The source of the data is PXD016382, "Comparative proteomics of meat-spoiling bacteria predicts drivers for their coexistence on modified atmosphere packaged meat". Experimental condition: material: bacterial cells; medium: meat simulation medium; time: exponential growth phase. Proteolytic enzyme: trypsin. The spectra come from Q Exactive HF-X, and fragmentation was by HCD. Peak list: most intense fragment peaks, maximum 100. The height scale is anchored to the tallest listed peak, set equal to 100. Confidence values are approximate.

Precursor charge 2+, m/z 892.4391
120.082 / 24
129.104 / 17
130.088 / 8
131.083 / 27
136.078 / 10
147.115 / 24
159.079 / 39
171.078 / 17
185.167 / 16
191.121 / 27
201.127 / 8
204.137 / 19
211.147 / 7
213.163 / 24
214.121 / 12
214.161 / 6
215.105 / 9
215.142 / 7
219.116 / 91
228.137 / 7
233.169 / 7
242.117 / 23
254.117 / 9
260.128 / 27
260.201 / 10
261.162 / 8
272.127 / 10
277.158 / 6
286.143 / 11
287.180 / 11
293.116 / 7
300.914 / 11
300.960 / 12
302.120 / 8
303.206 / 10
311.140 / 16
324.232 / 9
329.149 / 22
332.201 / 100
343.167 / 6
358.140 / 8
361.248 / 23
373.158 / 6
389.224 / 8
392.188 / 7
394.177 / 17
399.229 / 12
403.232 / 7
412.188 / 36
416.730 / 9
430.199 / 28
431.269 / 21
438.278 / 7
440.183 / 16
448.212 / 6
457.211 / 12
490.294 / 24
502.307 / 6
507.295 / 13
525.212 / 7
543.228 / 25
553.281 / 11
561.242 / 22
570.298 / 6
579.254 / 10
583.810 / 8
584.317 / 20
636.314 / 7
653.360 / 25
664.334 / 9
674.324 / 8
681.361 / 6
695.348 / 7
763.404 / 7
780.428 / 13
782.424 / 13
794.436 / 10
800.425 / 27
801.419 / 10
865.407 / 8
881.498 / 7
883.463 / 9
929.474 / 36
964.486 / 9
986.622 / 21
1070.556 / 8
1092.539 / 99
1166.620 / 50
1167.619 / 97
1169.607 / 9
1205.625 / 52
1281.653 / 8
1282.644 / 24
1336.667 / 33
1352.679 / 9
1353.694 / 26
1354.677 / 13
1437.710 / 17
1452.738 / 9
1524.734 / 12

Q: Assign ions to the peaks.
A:
mz,ion
147.115,y1 +K
260.201,y2 +L
361.248,y3 +T
490.294,y4 +E
653.360,y5 +Y
800.425,y6 +F
929.474,y7 +E
1092.539,y8 +Y
1205.625,y9 +I
1336.667,y10 +M
1437.710,y11 +T
1524.734,y12 +S
159.079,b2 +SA
260.128,b3 +T
448.212,b5 +ST
579.254,b6 +M
129.104,y1-H2O
130.088,y1-NH3
782.424,y6-H2O
242.117,b3-H2O
329.149,b4-H2O
430.199,b5-H2O
561.242,b6-H2O
674.324,b7-H2O
131.083,a2
120.082,Imm-F
136.078,Imm-Y

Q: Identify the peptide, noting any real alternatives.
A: SATSTMIYEFYETLK
Chance of being right: 99%

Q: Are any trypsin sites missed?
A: Missed sites: 0.